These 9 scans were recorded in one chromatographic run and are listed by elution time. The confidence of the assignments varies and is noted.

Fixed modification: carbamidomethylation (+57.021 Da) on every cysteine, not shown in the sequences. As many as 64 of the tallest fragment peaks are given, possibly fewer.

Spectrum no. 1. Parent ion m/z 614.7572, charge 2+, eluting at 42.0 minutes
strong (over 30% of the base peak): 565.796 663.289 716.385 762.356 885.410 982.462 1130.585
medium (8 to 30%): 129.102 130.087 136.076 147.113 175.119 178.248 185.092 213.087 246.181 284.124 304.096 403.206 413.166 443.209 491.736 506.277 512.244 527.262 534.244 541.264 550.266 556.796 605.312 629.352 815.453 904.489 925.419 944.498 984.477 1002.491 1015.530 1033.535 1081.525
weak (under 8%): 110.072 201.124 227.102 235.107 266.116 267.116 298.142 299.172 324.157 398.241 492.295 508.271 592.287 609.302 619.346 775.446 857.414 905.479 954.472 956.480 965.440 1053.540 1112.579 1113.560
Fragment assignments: 175.119 is y1, 403.206 is y4, 534.244 is y5, 663.289 is y6, 762.356 is y7, 925.419 is y8, 304.096 is b3, 136.076 is imm Y
Putative peptide: GDMYVEMGGNR [90%]
Modified residues: none
Precursor error: -1.1 ppm
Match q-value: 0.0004

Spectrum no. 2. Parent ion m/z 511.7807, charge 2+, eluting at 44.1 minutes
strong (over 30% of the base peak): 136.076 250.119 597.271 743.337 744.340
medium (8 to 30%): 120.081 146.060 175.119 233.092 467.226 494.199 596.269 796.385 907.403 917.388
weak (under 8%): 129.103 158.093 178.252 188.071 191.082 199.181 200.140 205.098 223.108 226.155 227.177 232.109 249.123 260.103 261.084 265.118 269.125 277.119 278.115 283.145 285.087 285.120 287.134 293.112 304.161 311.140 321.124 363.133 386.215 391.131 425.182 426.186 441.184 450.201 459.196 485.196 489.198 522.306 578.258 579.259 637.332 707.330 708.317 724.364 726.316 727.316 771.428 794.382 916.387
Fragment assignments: 796.385 is y7, 227.177 is b2, 129.103 is y1-H2O, 199.181 is a2, 120.081 is imm F
Putative peptide: LLSSDVNFK [60%] / anything else [40%]
Likely interfering peptide: NYFEYER, charge 2, m/z 510.73; its peaks: 175.119 is y1, 278.115 is b2, 304.161 is y2, 425.182 is b3, 467.226 is y3, 596.269 is y4, 743.337 is y5

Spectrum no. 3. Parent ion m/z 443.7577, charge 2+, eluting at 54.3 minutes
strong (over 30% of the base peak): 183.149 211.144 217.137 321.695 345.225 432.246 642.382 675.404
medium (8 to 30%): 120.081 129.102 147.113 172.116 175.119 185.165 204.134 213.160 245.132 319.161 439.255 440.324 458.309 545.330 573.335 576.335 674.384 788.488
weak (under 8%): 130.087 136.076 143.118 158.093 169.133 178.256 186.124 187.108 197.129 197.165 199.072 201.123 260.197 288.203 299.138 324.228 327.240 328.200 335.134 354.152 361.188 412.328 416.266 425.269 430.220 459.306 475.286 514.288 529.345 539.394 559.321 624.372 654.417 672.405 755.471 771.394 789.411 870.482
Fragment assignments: 147.113 is y1, 204.134 is y2, 319.161 is y3, 432.246 is y4, 545.330 is y5, 642.382 is y6, 321.695 is y6(2+), 755.471 is y7, 245.132 is b2, 129.102 is y1-H2O, 130.087 is y1-NH3, 186.124 is y2-H2O, 187.108 is y2-NH3, 624.372 is y6-H2O, 217.137 is a2, 324.228 is LPL internal, 439.255 is PLID internal
Putative peptide: MLPLIDGK [99%]
Modified residues: none
Precursor error: +1.7 ppm
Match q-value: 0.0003

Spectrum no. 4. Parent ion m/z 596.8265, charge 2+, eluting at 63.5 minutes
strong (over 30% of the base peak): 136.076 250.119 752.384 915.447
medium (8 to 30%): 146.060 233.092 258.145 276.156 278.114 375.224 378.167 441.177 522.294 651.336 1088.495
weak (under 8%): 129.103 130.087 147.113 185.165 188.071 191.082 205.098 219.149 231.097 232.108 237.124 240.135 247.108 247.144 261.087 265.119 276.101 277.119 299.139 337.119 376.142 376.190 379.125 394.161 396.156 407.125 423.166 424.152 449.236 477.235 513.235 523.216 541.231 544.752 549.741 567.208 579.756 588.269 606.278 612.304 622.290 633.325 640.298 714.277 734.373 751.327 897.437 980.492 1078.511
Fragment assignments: 147.113 is y1, 980.492 is y8, 129.103 is y1-H2O, 130.087 is y1-NH3, 185.165 is a2, 136.076 is imm Y
Putative peptide: VIYEVIDDVK [60%] / anything else [40%]
Likely interfering peptide: NYYTEFVEK, charge 2, m/z 596.78; its peaks: 276.156 is y2, 278.114 is b2, 375.224 is y3, 441.177 is b3, 522.294 is y4, 651.336 is y5, 752.384 is y6, 915.447 is y7, 1078.511 is y8

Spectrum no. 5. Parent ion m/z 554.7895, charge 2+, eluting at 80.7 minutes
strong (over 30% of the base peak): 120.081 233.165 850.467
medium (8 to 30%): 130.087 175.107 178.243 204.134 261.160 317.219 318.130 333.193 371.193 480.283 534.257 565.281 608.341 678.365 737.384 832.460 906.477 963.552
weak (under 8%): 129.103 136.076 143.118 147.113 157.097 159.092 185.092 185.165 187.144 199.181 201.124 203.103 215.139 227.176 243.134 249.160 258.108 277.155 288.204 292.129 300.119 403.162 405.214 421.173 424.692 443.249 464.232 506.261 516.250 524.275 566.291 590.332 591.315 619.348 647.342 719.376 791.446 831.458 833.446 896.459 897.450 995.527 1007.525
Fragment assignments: 147.113 is y1, 333.193 is y2, 464.232 is y3, 565.281 is y4, 678.365 is y5, 791.446 is y6, 906.477 is y7, 1007.525 is y8, 203.103 is b2, 318.130 is b3, 129.103 is y1-H2O, 130.087 is y1-NH3, 185.092 is b2-H2O, 300.119 is b3-H2O, 175.107 is a2, 159.092 is imm W
Putative peptide: TTDLITMWK [99%]
Modified residues: none
Precursor error: +0.9 ppm
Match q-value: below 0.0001

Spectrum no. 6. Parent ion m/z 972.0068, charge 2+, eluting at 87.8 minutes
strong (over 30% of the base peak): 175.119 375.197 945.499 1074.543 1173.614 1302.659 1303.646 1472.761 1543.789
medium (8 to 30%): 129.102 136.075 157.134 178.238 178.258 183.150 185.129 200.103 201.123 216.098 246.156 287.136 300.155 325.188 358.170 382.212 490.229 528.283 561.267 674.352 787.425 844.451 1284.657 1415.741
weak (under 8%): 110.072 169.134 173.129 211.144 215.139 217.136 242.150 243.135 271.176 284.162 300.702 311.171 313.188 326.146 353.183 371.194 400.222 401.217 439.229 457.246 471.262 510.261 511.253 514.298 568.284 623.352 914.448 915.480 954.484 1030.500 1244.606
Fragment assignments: 175.119 is y1, 246.156 is y2, 375.197 is y3, 490.229 is y4, 561.267 is y5, 674.352 is y6, 787.425 is y7, 844.451 is y8, 945.499 is y9, 1074.543 is y10, 1173.614 is y11, 1302.659 is y12, 1415.741 is y13, 1472.761 is y14, 1543.789 is y15, 185.129 is b2, 400.222 is b4, 471.262 is b5, 528.283 is b6, 358.170 is y3-NH3, 1284.657 is y12-H2O, 382.212 is b4-H2O, 510.261 is b6-H2O, 511.253 is b6-NH3, 623.352 is b7-H2O, 157.134 is a2, 173.129 is LS-CO internal, 200.103 is QA internal, 201.123 is LS internal, 215.139 is IE-CO internal, 216.098 is SQ internal, 242.150 is AGI internal, 243.135 is IE internal, 287.136 is SQA internal, 300.155 is GIE internal, 371.194 is AGIE internal
Putative peptide: ALSQAGIEVETGLLADEAR [99%]
Modified residues: none
Precursor error: -0.9 ppm
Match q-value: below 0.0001

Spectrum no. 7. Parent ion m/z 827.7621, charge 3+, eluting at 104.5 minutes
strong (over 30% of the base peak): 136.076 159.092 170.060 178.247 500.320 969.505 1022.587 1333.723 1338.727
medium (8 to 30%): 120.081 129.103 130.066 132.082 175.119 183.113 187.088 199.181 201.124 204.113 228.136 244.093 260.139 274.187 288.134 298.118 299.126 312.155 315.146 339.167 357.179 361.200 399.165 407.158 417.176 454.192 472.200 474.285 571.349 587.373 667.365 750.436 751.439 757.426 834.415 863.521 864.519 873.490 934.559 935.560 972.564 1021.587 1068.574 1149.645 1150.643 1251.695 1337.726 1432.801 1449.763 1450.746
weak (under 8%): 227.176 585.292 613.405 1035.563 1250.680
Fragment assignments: 500.320 is y4, 613.405 is y5, 873.490 is y7, 972.564 is y8, 1333.723 is y11, 667.365 is y11(2+), 1432.801 is y12, 288.134 is b2, 417.176 is b3, 129.103 is y1-H2O, 399.165 is b3-H2O, 260.139 is a2, 339.167 is LNE-H2O internal, 357.179 is LNE internal, 407.158 is NEY internal, 136.076 is imm Y, 159.092 is imm W
Putative peptide: TWEILNEYVPTYVMELPQKK [90%]
Modified residues: none
Precursor error: -0.7 ppm
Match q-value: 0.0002
Likely interfering peptide: WQSTQSALYLLWR, charge 2, m/z 826.44; its peaks: 175.119 is y1, 315.146 is b2, 361.200 is y2, 474.285 is y3, 750.436 is y5, 863.521 is y6, 934.559 is y7, 1021.587 is y8, 1149.645 is y9, 1337.726 is y11

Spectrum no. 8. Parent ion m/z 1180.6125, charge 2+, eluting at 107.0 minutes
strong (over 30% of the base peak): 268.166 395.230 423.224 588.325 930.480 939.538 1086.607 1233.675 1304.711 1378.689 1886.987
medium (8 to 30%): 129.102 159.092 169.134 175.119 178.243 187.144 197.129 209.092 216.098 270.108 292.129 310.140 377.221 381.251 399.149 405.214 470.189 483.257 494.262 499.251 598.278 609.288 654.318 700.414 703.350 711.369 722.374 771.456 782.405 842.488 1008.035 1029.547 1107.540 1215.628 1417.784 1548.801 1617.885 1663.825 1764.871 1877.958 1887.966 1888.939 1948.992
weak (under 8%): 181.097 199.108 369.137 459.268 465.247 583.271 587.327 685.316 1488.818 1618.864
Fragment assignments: 175.119 is y1, 588.325 is y4, 703.350 is y5, 930.480 is y8, 1029.547 is y9, 1215.628 is y10, 1378.689 is y11, 1548.801 is y13, 1663.825 is y14, 1764.871 is y15, 1877.958 is y16, 1948.992 is y17, 216.098 is b2, 483.257 is b5, 465.247 is b5-H2O, 268.166 is PVA internal, 381.251 is PVAI internal, 159.092 is imm W
Putative peptide: SQPVAITDGIYWVGAVDWNIR [99%]
Modified residues: none
Precursor error: +6.1 ppm
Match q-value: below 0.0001
Likely interfering peptide: EPTIADLQQEIWVKPGDEALAFFPAALQGQVR, charge 3, m/z 1179.95; its peaks: 459.268 is y4, 587.327 is y5, 700.414 is y6, 842.488 is y8, 939.538 is y9, 1086.607 is y10, 1233.675 is y11, 1304.711 is y12, 1617.885 is y15, 1886.987 is y18

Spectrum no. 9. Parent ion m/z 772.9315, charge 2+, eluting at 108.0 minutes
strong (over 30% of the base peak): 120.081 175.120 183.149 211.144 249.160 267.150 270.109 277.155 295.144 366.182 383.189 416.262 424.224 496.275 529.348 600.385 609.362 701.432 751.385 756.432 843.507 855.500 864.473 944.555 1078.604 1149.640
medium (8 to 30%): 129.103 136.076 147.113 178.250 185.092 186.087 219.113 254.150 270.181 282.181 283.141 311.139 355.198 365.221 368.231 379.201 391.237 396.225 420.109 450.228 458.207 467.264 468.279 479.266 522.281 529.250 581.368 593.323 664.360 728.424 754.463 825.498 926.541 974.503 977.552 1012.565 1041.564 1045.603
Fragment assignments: 147.113 is y1, 391.237 is y3, 522.281 is y4, 593.323 is y5, 664.360 is y6, 751.385 is y7, 864.473 is y8, 977.552 is y9, 1078.604 is y10, 1149.640 is y11, 186.087 is b2, 283.141 is b3, 396.225 is b4, 467.264 is b5, 129.103 is y1-H2O, 424.224 is y8-NH3(2+), 379.201 is b4-NH3, 368.231 is a4, 282.181 is PLA internal
Putative peptide: ANPLATILSAAMMLK [99%]
Modified residues: none
Precursor error: +1.2 ppm
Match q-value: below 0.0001

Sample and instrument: Sampled organism(s): Moorella thermoacetica ATCC 39073. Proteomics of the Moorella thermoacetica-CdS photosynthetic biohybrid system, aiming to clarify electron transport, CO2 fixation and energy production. Sample details: strain: ATCC 39073. Cleavage enzyme: trypsin. Note that the data were acquired on Orbitrap Fusion Lumos with HCD fragmentation.